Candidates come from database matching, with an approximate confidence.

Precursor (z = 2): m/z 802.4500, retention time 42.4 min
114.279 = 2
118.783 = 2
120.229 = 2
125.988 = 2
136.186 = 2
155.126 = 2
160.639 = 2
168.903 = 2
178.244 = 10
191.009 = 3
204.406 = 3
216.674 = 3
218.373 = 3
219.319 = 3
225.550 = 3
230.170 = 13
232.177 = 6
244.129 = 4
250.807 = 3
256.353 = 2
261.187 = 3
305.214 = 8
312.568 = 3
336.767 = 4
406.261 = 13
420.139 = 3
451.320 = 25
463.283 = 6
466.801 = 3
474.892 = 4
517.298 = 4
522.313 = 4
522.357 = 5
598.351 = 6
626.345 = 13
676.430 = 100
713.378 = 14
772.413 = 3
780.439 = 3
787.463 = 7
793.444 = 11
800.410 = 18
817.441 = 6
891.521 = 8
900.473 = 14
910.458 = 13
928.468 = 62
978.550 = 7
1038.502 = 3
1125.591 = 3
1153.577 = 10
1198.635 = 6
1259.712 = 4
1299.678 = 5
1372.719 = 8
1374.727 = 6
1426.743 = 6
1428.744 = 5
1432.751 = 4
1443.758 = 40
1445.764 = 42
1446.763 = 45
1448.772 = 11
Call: (tmtpro)-TGYSSQPGAK(tmtpro) (99%)
Molecular formula: C58[13C]14H116N14[15N]4O22; Explained intensity: 55%; Cleavages seen: 8 of 9; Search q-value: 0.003; Taxon: Homo sapiens; Precursor neutral mass: 1602.885 Da; Termini: one end was not made by the enzyme; Residues the ladder does not order: P7-G8
Fragment matches: 305.214 [cleaved tag], 406.261 [b1], 451.320 [y1], 463.283 [b2], 522.357 [y2], 598.351 [a3], 626.345 [b3], 676.430 [y4], 713.378 [b4], 772.413 [a5], 787.463 [y5-17], 793.444 [p-18^2], 800.410 [b5], 891.521 [y6], 900.473 [a6], 910.458 [b6-18], 928.468 [b6], 978.550 [y7], 1125.591 [a9], 1153.577 [b9], 1198.635 [y9]

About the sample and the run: Sampled organism(s): Homo sapiens. Sample details: strain: GSC456; material: glioblastoma stem cells; health: glioblastoma; fraction: 04. Proteolysis: trypsin. MS/MS on Orbitrap Fusion Lumos, fragmentation by HCD.